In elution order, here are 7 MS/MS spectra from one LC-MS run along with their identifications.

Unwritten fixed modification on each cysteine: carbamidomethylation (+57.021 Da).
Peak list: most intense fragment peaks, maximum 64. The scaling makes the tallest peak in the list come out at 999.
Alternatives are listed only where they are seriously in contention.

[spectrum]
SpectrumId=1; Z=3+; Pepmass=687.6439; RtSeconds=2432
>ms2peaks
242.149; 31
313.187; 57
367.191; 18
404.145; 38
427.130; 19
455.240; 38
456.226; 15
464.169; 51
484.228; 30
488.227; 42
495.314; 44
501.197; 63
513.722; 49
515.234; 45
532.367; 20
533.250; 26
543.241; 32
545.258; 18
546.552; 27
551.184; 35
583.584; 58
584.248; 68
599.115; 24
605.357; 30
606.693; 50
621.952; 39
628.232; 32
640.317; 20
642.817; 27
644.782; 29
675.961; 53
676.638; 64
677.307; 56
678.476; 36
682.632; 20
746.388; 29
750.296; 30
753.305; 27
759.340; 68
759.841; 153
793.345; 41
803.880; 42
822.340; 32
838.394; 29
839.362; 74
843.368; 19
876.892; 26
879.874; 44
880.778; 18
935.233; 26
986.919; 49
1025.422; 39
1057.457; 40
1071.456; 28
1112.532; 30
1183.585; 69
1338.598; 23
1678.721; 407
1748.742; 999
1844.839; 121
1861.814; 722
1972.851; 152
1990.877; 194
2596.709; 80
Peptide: AQLACGNLAHGFAACGAEDK
Confidence in the match: fairly confident
Other contenders: n/a
Assignments: {"242.149": "QL internal", "313.187": "b3", "367.191": "b4-NH3", "583.584": "y17+++", "584.248": "b6-NH3", "750.296": "y7", "759.340": "y15++", "839.362": "y16++", "986.919": "y19-NH3++", "1025.422": "y10", "1748.742": "y17", "1844.839": "y18-NH3", "1861.814": "y18", "1972.851": "y19-NH3"}

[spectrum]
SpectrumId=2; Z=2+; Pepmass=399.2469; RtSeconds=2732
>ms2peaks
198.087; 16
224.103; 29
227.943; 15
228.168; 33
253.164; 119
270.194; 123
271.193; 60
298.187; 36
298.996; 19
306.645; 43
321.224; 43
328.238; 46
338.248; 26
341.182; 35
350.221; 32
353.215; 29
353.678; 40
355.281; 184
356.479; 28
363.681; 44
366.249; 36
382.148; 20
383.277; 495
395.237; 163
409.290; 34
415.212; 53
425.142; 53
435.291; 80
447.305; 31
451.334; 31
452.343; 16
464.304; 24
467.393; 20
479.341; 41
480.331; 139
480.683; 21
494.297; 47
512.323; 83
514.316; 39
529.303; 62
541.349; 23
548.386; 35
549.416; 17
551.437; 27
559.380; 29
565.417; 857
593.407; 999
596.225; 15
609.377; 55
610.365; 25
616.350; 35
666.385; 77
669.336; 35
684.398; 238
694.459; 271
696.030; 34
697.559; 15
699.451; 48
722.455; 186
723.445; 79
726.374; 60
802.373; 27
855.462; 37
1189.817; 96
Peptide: IRIPLEG
Confidence in the match: confident
Other contenders: n/a
Assignments: {"253.164": "b2-NH3", "270.194": "b2", "353.215": "b6-NH3++", "355.281": "a3", "366.249": "b3-NH3", "383.277": "b3", "415.212": "y4", "480.331": "b4", "565.417": "a5", "593.407": "b5", "666.385": "y6-H2O", "684.398": "y6", "694.459": "a6", "722.455": "b6"}

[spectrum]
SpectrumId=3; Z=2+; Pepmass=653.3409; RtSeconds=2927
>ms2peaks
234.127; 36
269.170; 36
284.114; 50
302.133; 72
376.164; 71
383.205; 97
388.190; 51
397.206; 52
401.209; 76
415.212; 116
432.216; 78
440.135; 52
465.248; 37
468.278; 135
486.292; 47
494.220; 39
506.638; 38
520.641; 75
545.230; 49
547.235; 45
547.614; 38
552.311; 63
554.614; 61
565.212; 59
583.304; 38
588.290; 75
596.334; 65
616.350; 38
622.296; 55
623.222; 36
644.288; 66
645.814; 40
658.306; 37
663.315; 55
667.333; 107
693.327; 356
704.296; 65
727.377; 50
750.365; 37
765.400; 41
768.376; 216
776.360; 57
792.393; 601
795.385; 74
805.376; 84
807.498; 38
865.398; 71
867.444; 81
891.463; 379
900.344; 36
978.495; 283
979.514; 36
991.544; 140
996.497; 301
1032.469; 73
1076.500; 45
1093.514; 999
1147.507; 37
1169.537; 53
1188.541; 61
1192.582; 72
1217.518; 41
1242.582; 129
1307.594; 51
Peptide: LVDSVVNFQER
Confidence in the match: confident
Other contenders: n/a
Assignments: {"302.133": "VDS internal", "388.190": "y6-NH3++", "397.206": "b4-H2O", "415.212": "b4", "432.216": "y3", "588.290": "y10-NH3++", "693.327": "y5", "792.393": "y6", "891.463": "y7", "978.495": "y8", "1076.500": "y9-NH3", "1093.514": "y9", "1192.582": "y10"}

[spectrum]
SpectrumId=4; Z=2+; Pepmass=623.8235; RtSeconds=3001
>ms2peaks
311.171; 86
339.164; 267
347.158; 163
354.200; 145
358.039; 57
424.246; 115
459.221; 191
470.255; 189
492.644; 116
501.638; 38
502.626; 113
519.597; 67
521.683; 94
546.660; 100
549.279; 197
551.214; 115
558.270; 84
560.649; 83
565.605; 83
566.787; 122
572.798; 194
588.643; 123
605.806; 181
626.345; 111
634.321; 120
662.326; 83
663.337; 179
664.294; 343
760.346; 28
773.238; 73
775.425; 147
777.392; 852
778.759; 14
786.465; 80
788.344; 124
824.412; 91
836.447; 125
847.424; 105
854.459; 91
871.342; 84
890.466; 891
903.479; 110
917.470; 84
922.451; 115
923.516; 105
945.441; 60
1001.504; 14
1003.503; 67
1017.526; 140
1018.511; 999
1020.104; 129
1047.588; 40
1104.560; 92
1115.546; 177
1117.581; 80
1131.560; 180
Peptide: EVGAILDRYNP
Confidence in the match: confident
Other contenders: n/a
Assignments: {"339.164": "b4-H2O", "470.255": "b5", "549.279": "y4", "664.294": "y5", "760.346": "y6-NH3", "777.392": "y6", "836.447": "b8-H2O", "854.459": "b8", "890.466": "y7", "1001.504": "y9-NH3", "1017.526": "b9", "1018.511": "y9", "1117.581": "y10", "1131.560": "b10"}

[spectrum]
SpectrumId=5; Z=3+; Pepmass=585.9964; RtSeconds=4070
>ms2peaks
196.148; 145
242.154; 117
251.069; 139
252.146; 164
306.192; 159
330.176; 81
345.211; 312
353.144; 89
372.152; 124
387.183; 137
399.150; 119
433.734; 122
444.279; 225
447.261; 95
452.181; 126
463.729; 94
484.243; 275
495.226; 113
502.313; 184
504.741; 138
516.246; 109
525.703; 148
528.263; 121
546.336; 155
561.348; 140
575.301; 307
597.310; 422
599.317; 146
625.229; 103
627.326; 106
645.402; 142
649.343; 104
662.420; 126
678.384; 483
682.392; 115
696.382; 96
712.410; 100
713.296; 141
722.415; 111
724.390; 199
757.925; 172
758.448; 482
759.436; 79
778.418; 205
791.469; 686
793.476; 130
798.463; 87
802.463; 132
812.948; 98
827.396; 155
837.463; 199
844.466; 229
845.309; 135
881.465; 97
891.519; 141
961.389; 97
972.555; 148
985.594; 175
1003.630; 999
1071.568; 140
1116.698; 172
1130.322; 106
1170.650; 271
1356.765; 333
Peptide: LQPGDEILVLPHVPTK
Confidence in the match: fairly confident
Other contenders: n/a
Assignments: {"242.154": "b2", "345.211": "y3", "399.150": "PGDE internal", "444.279": "y4", "502.313": "y9++", "678.384": "y6", "757.925": "y14++", "791.469": "y7", "812.948": "y15-H2O++", "985.594": "y9-H2O", "1003.630": "y9", "1116.698": "y10"}

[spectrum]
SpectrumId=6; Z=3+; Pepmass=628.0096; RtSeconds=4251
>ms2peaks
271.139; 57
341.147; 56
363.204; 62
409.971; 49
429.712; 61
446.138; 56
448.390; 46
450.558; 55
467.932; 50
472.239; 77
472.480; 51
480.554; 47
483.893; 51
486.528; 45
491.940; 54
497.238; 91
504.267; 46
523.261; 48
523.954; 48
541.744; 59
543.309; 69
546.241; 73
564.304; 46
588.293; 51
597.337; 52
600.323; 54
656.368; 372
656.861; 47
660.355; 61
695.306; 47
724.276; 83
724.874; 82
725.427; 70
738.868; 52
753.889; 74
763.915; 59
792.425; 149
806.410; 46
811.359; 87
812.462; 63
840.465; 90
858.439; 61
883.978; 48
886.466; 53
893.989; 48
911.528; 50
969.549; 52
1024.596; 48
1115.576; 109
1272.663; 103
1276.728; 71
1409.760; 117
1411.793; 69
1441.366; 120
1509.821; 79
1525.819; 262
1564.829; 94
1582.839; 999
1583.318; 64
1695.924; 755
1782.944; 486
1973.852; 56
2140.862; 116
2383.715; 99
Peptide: VSIGDVLARIPQEGSVNK
Confidence in the match: confident
Other contenders: n/a
Assignments: {"429.712": "y8++", "472.239": "b5", "504.267": "y5", "564.304": "y10++", "656.368": "y12++", "858.439": "y8", "911.528": "b9", "1024.596": "b10", "1525.819": "y14", "1564.829": "y15-H2O", "1582.839": "y15", "1695.924": "y16", "1782.944": "y17"}

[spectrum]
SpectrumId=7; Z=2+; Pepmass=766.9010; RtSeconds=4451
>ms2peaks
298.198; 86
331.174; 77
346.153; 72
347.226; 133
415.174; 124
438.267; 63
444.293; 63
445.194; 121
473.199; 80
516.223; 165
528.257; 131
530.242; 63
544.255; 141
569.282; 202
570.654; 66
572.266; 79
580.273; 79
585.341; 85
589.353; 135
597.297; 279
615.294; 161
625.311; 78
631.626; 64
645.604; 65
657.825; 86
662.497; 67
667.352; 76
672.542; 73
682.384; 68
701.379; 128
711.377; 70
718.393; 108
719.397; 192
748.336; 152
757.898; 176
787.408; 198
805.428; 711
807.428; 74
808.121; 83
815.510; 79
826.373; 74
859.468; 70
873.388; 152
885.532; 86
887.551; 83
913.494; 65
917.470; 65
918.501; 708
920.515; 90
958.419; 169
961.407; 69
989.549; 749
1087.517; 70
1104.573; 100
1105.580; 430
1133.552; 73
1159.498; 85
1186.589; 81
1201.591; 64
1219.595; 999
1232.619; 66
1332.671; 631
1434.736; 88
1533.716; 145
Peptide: VTIDDALSEEILSK
Confidence in the match: confident
Other contenders: n/a
Assignments: {"347.226": "y3", "544.255": "b5", "589.353": "y5", "597.297": "b6-H2O", "615.294": "b6", "701.379": "y6-NH3", "718.393": "y6", "757.898": "precursor-H2O++", "787.408": "y7-H2O", "805.428": "y7", "918.501": "y8", "989.549": "y9", "1104.573": "y10", "1186.589": "b11", "1201.591": "y11-H2O", "1219.595": "y11", "1332.671": "y12"}

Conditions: For digestion, trypsin was used. Instrument: timsTOF Pro.